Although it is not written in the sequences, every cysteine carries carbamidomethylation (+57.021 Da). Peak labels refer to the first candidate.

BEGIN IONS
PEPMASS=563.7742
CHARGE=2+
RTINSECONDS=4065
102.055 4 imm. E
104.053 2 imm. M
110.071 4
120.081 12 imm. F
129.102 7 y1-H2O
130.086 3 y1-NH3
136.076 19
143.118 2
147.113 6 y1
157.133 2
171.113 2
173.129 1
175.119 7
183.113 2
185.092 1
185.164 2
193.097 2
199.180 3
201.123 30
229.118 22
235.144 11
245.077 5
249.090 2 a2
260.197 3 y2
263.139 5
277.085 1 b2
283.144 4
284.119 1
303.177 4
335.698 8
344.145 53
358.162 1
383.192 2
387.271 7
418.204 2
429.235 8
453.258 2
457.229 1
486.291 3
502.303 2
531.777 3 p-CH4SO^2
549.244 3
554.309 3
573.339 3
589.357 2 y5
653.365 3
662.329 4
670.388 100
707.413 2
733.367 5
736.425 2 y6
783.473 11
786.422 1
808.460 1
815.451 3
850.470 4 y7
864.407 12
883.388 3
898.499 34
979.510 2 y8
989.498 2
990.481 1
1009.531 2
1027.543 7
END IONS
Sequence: M(+15.99)ENFSELLK (prob. 0.85)
Modifications: oxidation on M1; Formula: C49H79N11O17S; Calculated mass: 1125.5376 Da; Share of listed intensity explained: 11%; Bond coverage: 6 of 8; Measured neutral mass: 1125.534 Da; Order not shown by the fragments: S5-L7

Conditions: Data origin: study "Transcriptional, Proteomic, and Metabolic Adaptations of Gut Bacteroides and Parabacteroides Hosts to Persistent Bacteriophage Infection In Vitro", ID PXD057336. The proteins underwent trypsin digestion. Spectra were acquired by HCD fragmentation; the instrument was Orbitrap Exploris 480.